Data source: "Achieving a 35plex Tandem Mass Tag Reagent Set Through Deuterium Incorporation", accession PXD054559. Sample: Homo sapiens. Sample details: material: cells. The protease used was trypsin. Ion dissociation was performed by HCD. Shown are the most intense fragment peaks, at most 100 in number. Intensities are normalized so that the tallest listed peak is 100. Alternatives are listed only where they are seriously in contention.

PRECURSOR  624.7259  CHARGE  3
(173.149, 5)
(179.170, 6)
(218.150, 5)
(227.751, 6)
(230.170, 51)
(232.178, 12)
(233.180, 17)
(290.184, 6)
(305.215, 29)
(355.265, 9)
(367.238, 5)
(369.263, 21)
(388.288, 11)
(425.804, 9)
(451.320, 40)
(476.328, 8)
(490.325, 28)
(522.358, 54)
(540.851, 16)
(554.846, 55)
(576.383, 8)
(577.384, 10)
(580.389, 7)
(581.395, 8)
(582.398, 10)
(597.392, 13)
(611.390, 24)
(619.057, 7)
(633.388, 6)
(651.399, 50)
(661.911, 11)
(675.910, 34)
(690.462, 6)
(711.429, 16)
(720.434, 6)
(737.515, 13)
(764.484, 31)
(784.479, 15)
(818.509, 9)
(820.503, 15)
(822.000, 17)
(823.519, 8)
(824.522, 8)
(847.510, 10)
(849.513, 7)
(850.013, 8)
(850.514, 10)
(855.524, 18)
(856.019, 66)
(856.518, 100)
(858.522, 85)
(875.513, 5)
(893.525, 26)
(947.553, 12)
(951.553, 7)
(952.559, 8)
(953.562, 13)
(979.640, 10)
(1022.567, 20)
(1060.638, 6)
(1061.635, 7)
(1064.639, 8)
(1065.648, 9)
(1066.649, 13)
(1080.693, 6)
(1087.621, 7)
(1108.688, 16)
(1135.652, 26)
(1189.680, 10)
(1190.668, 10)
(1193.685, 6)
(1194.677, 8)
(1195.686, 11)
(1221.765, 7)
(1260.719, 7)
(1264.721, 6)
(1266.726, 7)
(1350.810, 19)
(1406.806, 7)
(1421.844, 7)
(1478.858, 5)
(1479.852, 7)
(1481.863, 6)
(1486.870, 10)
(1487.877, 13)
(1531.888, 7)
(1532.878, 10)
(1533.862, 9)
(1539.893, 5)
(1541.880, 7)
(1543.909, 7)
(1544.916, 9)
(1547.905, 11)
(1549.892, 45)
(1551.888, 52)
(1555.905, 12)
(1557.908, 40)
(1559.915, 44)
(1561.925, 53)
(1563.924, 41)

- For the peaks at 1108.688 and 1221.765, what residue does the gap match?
  They sit 113.077 apart, and that matches leucine or isoleucine (L/I) (residue mass 113.084).

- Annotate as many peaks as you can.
  305.215,cleaved tag
369.263,b1 2+
425.804,b2 2+
451.320,y1
490.325,b3 2+
522.358,y2
554.846,b4 2+
611.390,b5 2+
633.388,y3-H2O
651.399,y3
675.910,b6 2+
711.429,b7 2+
737.515,b1
764.484,y4
875.513,y5-H2O
893.525,y5
979.640,b3
1022.567,y6
1080.693,a4
1108.688,b4
1135.652,y7
1221.765,b5
1350.810,b6
1421.844,b7

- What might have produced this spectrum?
  (tmtpro)-K(tmtpro)LEEIEAK(tmtpro)
Match probability: 0.99
Competing matches: none